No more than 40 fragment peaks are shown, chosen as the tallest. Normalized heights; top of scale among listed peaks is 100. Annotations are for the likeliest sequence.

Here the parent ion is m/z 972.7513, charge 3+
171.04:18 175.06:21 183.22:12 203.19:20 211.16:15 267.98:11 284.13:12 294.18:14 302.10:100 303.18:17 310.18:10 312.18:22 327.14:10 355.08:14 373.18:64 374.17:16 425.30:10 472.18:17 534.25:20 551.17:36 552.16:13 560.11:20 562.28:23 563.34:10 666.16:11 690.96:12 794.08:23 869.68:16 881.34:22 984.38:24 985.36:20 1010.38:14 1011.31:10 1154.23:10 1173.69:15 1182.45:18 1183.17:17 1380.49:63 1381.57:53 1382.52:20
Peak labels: no ion series assigned
Assignment: no reliable match
Measured neutral mass: 2915.232 Da

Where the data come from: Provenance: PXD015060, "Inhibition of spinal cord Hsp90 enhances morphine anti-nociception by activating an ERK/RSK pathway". Sample origin: Mus musculus. Data acquired on Orbitrap Fusion Lumos. Expect fragment mass errors of up to 0.5 m/z.